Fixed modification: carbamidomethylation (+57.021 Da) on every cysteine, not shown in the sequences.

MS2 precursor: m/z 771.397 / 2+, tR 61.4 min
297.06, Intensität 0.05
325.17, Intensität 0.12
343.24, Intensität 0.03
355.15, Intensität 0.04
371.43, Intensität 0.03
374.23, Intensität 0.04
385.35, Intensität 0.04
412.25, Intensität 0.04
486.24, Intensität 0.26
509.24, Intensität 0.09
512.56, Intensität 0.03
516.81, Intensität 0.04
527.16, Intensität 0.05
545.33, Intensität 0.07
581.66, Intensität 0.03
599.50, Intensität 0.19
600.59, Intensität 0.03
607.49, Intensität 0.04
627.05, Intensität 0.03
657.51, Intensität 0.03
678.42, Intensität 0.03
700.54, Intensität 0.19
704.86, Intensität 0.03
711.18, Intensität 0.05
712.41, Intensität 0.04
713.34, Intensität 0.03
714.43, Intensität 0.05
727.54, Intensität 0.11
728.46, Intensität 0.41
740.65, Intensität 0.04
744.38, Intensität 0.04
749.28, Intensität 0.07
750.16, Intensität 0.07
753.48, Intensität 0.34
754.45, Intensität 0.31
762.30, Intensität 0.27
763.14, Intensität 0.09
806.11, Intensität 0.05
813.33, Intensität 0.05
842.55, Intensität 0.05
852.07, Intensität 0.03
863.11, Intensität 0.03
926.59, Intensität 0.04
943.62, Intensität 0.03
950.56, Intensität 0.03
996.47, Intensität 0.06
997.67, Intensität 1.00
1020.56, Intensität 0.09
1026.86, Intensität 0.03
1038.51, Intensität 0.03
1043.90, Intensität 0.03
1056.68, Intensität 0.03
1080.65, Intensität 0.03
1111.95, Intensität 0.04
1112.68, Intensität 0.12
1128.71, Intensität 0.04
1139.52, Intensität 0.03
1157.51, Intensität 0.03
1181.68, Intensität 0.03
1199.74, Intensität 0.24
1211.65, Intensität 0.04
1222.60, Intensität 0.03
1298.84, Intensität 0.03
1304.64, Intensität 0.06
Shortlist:
1. ENVSDPSLTITFGR[Label:13C(6)], 99%
Elemental formula: C60[13C]6H106N18O24
Theoretical neutral mass: 1540.7829 Da
From protein: Lysosome-associated membrane glycoprotein 1 (Lamp1, P11438)
Species: Mus musculus
Observed mass: 1540.779 Da
Ion assignments:
- y3, 385.35
- y4, 486.24
- y5, 599.50
- y6, 700.54
- y9, 997.67
- y10, 1112.68
- y11, 1199.74
- y12, 1298.84
- b3, 343.24
- b5, 545.33
- b8, 842.55
- b9, 943.62
- b10, 1056.68
- b11, 1157.51
- b12, 1304.64
- y11-H2O, 1181.68
- b3-H2O, 325.17
- b4-H2O, 412.25
- b5-H2O, 527.16
- b9-NH3, 926.59
- b10-H2O, 1038.51
- b11-H2O, 1139.52
- prec-H2O^2, 762.30

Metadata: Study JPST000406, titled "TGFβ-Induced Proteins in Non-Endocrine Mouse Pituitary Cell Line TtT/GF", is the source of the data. The sample analysed here came from Mus musculus. The study asks which proteins are induced by TGFβ in the mouse pituitary cell line TtT/GF, which has folliculostellate and pericyte-like properties. SILAC was used: vehicle-treated cells in light medium were mixed with heavy-labelled cells treated with TGFβ or with the TGFβ receptor I inhibitor SB431542, in three experiments, with fractionated samples measured twice. Sample conditions: strain: TtT/GF; material: cultured cells; silac mix: vehicle (light) and TGFβ (heavy); fraction: fraction 2. Proteins were subjected to digestion with trypsin. Note that the instrument was LTQ Orbitrap. Expect fragment mass errors of up to 0.5 m/z.